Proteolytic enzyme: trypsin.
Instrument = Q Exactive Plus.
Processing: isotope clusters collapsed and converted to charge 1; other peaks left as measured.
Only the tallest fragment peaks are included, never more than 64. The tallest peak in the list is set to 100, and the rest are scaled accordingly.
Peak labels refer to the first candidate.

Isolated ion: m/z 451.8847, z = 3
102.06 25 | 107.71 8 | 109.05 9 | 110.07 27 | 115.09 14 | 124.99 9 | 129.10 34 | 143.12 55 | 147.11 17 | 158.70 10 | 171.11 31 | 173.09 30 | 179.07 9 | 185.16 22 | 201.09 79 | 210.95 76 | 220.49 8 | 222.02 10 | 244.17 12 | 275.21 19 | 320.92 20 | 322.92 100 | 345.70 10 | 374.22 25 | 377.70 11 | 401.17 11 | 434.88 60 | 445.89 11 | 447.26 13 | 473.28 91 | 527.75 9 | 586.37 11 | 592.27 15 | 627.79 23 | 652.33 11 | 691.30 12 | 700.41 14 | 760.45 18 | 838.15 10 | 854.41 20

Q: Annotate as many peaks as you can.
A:
102.06  imm E
129.10  y1-H2O
143.12  a2
147.11  y1
171.11  b2
275.21  y2
401.17  int AEAE
445.89  precursor-H2O+++
527.75  y9++
592.27  y10++
627.79  y11++
652.33  y5
854.41  y7

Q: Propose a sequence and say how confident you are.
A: VAEAEMATM[Oxidation]EKK
Reliability: probable, 95%

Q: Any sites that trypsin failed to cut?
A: Yes, 1; the enzyme did not cut after K11.

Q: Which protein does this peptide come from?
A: Leucine--tRNA ligase (leuS, Q8XBN8), residues 290 to 301.

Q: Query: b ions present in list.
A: b2.

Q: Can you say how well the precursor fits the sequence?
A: The mass error is +0.5 ppm, as the calculated m/z is 451.8845.